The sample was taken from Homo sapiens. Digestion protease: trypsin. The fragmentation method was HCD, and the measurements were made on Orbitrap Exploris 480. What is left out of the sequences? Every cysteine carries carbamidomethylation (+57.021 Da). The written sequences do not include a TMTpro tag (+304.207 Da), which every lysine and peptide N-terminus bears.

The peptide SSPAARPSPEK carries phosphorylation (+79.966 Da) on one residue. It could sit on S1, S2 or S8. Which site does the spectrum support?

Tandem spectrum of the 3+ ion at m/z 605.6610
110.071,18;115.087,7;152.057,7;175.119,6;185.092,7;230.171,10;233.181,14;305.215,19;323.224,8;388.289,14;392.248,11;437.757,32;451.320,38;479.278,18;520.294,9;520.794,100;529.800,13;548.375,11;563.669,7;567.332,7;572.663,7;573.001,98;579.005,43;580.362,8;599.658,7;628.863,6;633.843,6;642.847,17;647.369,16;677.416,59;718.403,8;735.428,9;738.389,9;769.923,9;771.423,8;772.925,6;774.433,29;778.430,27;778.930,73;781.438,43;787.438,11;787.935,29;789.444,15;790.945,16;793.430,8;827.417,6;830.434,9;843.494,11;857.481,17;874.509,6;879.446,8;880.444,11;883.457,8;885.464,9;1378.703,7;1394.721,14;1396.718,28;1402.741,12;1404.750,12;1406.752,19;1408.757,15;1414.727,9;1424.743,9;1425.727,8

A modification at S8 accounts for b6^2 at 437.757, b2 at 479.278 and b4 at 647.369, whereas one at S2 does not. The modification must be on S8, not on S1, to fit b6^2 at 437.757, b2 at 479.278 and b4 at 647.369. The peptide is SSPAARPS(ph)PEK, with the modification on S8.

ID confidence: near certain, 99%
Assignments: 451.320 [y1], 580.362 [y2], 677.416 [y3], 392.248 [b1], 479.278 [b2], 647.369 [b4], 718.403 [b5], 874.509 [b6], 437.757 [b6^2], 843.494 [y5-98], 857.481 [b6-17], 520.794 [b8-98^2], 633.843 [b10-98^2], 573.001 [prec-98^3], 599.658 [prec-18^3], 305.215 [whole tag]